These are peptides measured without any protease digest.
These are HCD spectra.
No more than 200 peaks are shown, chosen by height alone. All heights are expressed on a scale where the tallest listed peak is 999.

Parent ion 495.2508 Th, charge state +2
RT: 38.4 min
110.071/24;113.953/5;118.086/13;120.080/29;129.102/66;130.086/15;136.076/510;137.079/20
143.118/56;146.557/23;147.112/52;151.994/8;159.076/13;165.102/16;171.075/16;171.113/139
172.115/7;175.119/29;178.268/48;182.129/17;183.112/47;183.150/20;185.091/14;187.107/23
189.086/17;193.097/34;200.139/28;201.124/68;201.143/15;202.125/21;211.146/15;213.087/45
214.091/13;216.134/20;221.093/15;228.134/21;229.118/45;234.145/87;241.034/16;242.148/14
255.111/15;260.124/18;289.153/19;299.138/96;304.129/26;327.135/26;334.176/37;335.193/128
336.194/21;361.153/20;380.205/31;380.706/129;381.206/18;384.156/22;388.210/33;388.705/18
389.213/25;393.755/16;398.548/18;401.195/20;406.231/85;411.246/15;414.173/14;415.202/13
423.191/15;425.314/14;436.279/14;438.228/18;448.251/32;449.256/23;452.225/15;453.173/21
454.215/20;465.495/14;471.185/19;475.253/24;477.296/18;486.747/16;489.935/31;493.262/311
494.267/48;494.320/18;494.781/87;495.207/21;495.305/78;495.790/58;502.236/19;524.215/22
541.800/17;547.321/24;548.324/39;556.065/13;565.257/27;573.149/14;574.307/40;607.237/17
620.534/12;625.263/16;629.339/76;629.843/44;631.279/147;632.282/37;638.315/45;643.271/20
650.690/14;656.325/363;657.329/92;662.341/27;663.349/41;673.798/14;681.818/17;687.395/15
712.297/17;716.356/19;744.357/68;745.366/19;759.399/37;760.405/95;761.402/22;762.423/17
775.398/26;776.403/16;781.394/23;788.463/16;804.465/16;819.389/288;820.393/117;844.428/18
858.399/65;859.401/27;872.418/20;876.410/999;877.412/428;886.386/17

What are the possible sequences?
IGYYSATSK
Confidence in the match: 0.99

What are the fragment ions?
129.102 (y1-H2O), 130.086 (y1-NH3), 136.076 (imm. Y), 137.079 (imm. Y isotope), 143.118 (a2), 147.112 (y1), 159.076 (SA internal), 171.075 (TS-H2O internal), 171.113 (b2), 172.115 (b2 isotope), 189.086 (TS internal), 193.097 (GY-CO internal), 216.134 (y2-H2O), 221.093 (GY internal), 234.145 (y2), 260.124 (SAT internal), 299.138 (YY-CO internal), 327.135 (YY internal), 334.176 (b3), 335.193 (y3), 336.194 (y3 isotope), 384.156 (GYY internal), 401.195 (y7-H2O++), 406.231 (y4), 423.191 (YSAT internal), 471.185 (GYYS internal), 475.253 (y5-H2O), 493.262 (y5), 494.267 (y5 isotope), 638.315 (y6-H2O), 656.325 (y6), 657.329 (y6 isotope), 819.389 (y7), 820.393 (y7 isotope), 858.399 (y8-H2O), 859.401 (y8-H2O isotope), 876.410 (y8), 877.412 (y8 isotope)